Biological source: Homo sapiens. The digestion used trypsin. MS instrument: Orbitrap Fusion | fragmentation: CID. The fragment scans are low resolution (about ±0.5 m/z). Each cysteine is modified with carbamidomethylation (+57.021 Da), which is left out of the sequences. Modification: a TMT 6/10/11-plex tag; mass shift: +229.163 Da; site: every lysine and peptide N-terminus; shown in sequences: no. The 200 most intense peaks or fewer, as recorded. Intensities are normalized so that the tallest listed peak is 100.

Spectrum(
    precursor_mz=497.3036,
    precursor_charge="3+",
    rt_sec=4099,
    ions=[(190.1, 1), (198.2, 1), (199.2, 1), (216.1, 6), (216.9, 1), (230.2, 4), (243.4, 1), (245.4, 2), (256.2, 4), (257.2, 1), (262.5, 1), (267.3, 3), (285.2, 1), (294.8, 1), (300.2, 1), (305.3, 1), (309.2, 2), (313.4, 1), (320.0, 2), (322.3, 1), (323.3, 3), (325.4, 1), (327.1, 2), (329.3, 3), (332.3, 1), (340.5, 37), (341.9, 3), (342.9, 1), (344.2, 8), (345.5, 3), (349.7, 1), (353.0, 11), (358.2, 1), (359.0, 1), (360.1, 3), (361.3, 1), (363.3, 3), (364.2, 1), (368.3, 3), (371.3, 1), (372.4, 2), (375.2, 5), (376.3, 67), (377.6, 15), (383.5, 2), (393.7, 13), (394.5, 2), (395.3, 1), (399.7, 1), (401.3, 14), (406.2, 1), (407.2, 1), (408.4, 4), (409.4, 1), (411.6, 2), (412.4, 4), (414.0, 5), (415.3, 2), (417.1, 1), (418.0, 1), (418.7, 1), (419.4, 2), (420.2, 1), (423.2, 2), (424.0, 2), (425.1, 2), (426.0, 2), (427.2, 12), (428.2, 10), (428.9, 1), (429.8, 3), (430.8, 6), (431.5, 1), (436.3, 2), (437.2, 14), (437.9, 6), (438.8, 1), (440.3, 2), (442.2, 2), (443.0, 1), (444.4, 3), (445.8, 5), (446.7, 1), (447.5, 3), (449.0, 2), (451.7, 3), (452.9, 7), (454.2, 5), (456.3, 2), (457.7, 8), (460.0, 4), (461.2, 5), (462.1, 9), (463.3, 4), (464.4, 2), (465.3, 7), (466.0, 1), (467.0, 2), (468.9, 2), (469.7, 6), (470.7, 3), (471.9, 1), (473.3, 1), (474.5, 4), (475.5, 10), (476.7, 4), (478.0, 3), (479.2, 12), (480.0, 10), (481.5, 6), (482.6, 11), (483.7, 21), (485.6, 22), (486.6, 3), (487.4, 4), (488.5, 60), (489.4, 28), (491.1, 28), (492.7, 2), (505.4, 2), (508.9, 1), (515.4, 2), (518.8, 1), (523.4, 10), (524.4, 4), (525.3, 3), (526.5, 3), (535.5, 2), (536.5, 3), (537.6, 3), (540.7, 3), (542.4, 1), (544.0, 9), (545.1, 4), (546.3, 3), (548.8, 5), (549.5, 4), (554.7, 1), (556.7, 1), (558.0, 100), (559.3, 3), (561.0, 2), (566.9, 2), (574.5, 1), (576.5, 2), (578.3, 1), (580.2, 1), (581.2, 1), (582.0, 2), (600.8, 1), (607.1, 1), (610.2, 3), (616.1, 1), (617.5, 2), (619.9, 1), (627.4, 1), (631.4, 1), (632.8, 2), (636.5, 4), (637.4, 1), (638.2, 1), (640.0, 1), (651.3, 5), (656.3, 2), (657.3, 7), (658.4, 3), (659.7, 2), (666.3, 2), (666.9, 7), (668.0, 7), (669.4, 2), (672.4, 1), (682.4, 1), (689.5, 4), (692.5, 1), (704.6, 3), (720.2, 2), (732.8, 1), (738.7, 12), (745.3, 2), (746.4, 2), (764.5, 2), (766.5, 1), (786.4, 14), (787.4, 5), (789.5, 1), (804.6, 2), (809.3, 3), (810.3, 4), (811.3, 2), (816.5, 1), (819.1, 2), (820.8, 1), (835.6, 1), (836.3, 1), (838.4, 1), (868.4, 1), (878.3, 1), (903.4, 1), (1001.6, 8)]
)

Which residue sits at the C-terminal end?
K (lysine).

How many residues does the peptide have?
The peptide is 9 residues long.

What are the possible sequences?
NLSLESQIK
Posterior probability: 99%

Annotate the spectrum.
376.3 -> y1; 489.4 -> y2; 617.5 -> y3; 353.0 -> y4^2; 344.2 -> b1; 786.4 -> b5; 393.7 -> b5^2; 437.2 -> b6^2; 1001.6 -> b7; 558.0 -> b8^2; 787.4 -> b5 M+1

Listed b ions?
b1, b5, b6, b7 and b8.

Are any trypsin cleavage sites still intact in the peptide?
No missed cleavages.

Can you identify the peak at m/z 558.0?
The identity of the m/z 558.0 peak is b8^2: the first 8 residues (NLSLESQI), charge 2+.